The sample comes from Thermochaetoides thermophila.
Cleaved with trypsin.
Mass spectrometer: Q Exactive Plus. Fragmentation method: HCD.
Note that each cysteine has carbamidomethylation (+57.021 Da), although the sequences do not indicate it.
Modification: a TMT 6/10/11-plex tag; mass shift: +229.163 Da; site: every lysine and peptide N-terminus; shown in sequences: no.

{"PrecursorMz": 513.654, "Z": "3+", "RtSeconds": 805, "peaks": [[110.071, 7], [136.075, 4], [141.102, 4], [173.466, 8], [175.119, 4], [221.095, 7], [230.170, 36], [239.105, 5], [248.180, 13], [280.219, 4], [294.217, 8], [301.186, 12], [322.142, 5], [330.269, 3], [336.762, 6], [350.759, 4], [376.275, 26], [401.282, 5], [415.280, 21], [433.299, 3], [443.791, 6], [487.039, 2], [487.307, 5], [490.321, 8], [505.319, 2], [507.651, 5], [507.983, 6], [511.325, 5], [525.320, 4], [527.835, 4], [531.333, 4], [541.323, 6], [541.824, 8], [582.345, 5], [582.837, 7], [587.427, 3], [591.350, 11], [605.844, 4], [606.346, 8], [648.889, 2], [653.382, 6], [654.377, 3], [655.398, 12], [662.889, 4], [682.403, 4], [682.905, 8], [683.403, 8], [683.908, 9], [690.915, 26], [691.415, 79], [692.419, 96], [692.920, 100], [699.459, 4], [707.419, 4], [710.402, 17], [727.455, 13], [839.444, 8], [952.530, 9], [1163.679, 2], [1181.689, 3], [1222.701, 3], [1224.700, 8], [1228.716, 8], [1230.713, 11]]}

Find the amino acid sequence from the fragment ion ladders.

The precursor sits at m/z 513.654 with charge 3+, so the neutral mass is 1537.940 Da.

Take water plus a proton (19.018) as the start and read the y series from the C-terminus:
y1 376.275: +357.257 = K(+229.16)
y2 490.321: +114.046 = N
y3 653.382: +163.061 = Y
y4 710.402: +57.020 = G
y5 839.444: +129.042 = E
y6 952.530: +113.086 = L/I
What is left from the last y ion to MH+: 586.42 = K(+229.16) with the terminal +229.16

The b ions, taken from the N-terminus, build up from a proton (1.007):
b1 587.427: +586.420 = K(+229.16) with the terminal +229.16
b(n) 1163.679: +576.252 = a gap, left open
End of the b ladder to MH+ - H2O: 357.26 = K(+229.16)

The peptide KLEGYNK is the match, with a theoretical mass of 1537.944 Da. The mass differences alone cannot distinguish L from I.

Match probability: 0.99
Fragment matches: 376.275 = y1 +K; 490.321 = y2 +N; 653.382 = y3 +Y; 710.402 = y4 +G; 839.444 = y5 +E; 952.530 = y6 +L; 587.427 = b1 +K; 294.217 = b1^2+; 350.759 = b2^2+ +L; 415.280 = b3^2+ +E; 443.791 = b4^2+ +G; 525.320 = b5^2+ +Y; 1163.679 = b6 +N; 582.345 = b6^2+; 507.651 = precursor-H2O^3+; 507.983 = precursor-NH3^3+; 136.075 = imm. Y; 230.170 = tag ion